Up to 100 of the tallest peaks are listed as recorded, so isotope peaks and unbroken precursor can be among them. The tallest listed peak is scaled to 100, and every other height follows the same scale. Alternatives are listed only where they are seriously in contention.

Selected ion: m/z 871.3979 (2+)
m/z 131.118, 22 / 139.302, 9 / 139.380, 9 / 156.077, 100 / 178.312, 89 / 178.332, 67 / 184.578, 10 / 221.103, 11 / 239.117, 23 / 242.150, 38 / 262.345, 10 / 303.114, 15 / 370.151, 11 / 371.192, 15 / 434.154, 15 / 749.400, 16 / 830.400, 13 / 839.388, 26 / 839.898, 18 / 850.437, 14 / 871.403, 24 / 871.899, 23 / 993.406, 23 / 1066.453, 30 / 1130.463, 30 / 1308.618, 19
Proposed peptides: {"LQEAGIHTC[+71.0371]NGLMM[+15.9949]H": "95%"}
Molecular formula: C71H116N22O23S3; Share of listed intensity explained: 57%; Cleavages seen: 8 of 14; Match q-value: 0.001; Specificity: one end was not made by the enzyme
Marked peaks: y1 = 156.08, y2-CH4SO = 239.12, b2 = 242.15, y2 = 303.11, b3 = 371.19, y3 = 434.15, b7 = 749.40, b8 = 850.44, prec++ = 871.40, prec++ isotope = 871.90, y8 = 993.41, y9-CH4SO = 1066.45, y9 = 1130.46, b12 = 1308.62

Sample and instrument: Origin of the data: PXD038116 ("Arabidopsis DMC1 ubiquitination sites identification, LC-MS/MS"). Experimental condition: organism: Arabidopsis thaliana; material: recombinant DMC1 protein purified from Escherichia coli; treatment: in vitro ubiquitination assay. Cleavage enzyme: trypsin. The mass spectrometer used for acquisition was Orbitrap Fusion Lumos.